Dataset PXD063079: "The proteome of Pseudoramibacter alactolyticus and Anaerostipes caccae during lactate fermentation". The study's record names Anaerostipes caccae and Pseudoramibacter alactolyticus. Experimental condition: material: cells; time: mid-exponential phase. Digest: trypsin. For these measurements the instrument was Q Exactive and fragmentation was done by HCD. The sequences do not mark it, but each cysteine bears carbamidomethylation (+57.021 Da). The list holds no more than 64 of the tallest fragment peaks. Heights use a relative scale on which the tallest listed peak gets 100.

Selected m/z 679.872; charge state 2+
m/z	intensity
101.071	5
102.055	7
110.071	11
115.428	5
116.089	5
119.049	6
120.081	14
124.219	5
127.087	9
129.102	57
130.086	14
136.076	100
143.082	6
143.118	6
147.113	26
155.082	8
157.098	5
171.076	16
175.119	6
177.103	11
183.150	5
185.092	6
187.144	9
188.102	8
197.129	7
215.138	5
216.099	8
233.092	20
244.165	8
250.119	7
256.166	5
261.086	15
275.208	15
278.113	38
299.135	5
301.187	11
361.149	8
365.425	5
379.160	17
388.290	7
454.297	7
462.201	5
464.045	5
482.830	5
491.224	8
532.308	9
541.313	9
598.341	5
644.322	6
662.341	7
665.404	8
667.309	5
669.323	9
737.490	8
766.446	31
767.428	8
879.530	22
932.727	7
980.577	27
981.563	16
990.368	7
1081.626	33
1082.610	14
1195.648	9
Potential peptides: {"YNTTLTNYIKK": "99%"}
Modifications: none; Formula: C62H99N15O19; Monoisotopic mass: 1357.7242 Da; Bonds covered: 9 of 10; Observed mass: 1357.729 Da
Fragment annotation: immonium Y at 136.076, y1-H2O at 129.102, b2 at 278.113, y9 at 1081.626, y6 at 766.446, y8 at 980.577, y1 at 147.113, y7 at 879.530, b3 at 379.160, b2-NH3 at 261.086, y2 at 275.208, y1-NH3 at 130.086, y9^2 at 541.313, y9-H2O^2 at 532.308, int(TL-CO) at 187.144, y5 at 665.404, b3-H2O at 361.149, int(NT-CO) at 188.102, int(NT) at 216.099, a2 at 250.119, int(TL-H2O) at 197.129, y3 at 388.290, b4-H2O at 462.201, int(TL) at 215.138, y10^2 at 598.341